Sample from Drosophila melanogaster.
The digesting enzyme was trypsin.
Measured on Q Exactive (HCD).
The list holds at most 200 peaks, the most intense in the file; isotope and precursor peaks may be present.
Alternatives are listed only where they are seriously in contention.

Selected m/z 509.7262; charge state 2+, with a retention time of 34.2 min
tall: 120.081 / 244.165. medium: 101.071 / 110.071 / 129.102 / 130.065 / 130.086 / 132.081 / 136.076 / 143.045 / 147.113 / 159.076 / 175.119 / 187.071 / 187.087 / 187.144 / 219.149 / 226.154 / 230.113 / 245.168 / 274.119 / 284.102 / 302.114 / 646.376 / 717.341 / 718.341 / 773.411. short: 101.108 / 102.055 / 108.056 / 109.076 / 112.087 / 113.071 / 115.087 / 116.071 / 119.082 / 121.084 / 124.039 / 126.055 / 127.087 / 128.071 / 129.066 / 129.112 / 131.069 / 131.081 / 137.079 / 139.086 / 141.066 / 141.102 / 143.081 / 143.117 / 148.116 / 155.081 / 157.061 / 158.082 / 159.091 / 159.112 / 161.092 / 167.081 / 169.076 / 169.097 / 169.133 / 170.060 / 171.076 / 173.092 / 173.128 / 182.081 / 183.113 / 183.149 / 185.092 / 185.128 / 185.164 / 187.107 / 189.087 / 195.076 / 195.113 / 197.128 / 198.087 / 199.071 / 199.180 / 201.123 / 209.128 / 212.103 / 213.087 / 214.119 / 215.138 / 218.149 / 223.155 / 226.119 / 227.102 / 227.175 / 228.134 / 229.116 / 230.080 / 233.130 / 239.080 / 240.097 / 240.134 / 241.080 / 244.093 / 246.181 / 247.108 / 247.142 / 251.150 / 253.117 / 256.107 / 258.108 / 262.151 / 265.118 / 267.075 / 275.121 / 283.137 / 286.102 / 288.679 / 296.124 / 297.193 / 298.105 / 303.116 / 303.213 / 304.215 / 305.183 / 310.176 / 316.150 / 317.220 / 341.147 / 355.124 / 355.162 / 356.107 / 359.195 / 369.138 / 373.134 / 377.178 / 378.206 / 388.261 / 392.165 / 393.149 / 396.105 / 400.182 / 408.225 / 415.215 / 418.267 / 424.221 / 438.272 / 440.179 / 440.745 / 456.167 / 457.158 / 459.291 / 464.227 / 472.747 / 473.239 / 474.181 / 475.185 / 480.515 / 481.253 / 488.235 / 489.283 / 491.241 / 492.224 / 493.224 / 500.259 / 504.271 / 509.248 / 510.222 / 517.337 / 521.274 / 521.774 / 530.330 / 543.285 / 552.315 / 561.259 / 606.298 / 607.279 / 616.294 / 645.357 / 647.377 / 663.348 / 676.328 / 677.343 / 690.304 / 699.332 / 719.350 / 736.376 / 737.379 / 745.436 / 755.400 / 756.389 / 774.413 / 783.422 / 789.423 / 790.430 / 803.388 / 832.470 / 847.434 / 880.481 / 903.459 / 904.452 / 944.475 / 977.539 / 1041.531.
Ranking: {"DWTQEDPK": "very strong, 99%"}
Mods: none; Chemical formula: C44H63N11O17; Precursor mass error: -2.4 ppm; Intensity explained: 34%; Bond coverage: 6 of 7; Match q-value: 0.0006; From protein: Succinate--CoA ligase [ADP-forming] subunit beta, mitochondrial (ScsbetaA, Q95U38); Organism: Drosophila melanogaster; Order not shown by the fragments: D1-W2
Assigned peaks: Q immonium = 101.071, K immonium = 101.108, E immonium = 102.055, y1-H2O = 129.102, y1-NH3 = 130.086, y1 = 147.113, y1 isotope = 148.116, W immonium = 159.091, y2-H2O = 226.154, y2 = 244.165, y2 isotope = 245.168, a2 = 274.119, a2 isotope = 275.121, b2-H2O = 284.102, b2 = 302.114, b2 isotope = 303.116, QED-H2O internal = 355.124, y3 = 359.195, QED internal = 373.134, TQED internal = 474.181, TQED internal isotope = 475.185, y4 = 488.235, y5 = 616.294, y6-H2O = 699.332, y6 = 717.341, y6 isotope = 718.341, y6 2nd isotope = 719.350